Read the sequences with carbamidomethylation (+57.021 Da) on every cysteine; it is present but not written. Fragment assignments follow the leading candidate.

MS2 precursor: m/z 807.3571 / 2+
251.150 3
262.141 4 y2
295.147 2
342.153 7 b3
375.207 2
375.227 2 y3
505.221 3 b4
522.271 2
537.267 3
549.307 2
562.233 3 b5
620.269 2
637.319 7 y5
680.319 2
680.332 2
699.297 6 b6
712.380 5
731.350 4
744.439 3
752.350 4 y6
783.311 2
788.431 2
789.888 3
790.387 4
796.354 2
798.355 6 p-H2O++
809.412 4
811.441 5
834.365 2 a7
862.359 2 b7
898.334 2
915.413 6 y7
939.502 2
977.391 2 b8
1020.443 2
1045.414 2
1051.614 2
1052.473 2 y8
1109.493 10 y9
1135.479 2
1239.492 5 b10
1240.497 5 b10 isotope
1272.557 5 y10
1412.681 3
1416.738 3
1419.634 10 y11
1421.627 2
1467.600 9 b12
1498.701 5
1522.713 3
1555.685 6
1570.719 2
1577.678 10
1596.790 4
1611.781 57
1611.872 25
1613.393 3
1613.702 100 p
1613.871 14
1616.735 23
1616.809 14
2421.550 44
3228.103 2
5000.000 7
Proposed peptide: GHFYGHYDFDLDK
Posterior probability: 99%
Lower-ranked matches: none close
PTMs: none | Elemental formula: C76H96N18O22 | Monoisotopic mass: 1612.6947 Da | Matched intensity: 41% | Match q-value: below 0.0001 | Precursor neutral mass: 1612.700 Da

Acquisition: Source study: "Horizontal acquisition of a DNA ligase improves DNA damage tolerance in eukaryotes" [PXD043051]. In terms of species, the sample is from Adineta vaga. Soluble protein extraction by Dounce lysis, dialysis, FASP tryptic digestion, nanoUHPLC (C18 25 cm) on timsTOF Pro (Bruker) nanoLC-MS/MS. The sample: material: whole animal soluble protein extract. Protein digestion was performed with trypsin. Note that the instrument was timsTOF Pro.